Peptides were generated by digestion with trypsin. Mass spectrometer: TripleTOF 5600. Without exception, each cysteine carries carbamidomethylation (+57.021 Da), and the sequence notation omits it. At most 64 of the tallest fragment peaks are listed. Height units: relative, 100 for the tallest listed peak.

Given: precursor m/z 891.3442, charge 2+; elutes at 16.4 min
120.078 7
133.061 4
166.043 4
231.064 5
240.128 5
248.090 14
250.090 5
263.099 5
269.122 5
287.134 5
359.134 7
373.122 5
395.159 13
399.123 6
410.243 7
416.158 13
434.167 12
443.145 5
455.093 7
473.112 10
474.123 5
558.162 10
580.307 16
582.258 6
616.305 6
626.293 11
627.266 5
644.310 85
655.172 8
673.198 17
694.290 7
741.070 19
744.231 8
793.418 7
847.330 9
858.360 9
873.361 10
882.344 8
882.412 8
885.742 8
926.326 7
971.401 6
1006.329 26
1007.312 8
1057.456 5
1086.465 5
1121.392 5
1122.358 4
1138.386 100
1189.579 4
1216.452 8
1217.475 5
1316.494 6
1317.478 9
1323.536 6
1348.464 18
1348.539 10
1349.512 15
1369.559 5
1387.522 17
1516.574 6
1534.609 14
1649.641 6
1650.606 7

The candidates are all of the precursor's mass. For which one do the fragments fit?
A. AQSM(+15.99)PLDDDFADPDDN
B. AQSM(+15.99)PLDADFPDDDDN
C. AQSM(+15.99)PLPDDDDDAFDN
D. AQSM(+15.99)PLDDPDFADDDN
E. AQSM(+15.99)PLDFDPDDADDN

(C)
The counts of b and y ions that match are 9 for A, 9 for B, 13 for C, 10 for D and 9 for E.

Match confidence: 99%
Fragment annotation: 133.06 -> y1+ +N | 248.09 -> y2+ +D | 395.16 -> y3+ +F | 1138.39 -> y10+ | 1348.54 -> y12+ +PL | 287.13 -> b3+ +AQS | 434.17 -> b4+ +M(+15.99) | 644.31 -> b6+ +PL | 971.40 -> b9+ +PDD | 1316.49 -> b12+ +DDD | 1387.52 -> b13+ +A | 1534.61 -> b14+ +F | 1649.64 -> b15+ +D | 231.06 -> y2-NH3+ | 269.12 -> b3-H2O+ | 416.16 -> b4-H2O+ | 626.29 -> b6-H2O+ | 1323.54 -> b13-CH4SO+ | 1516.57 -> b14-H2O+ | 882.34 -> precursor-H2O++ | 443.15 -> int. PDDD | 673.20 -> int. PDDDDD | 120.08 -> F immonium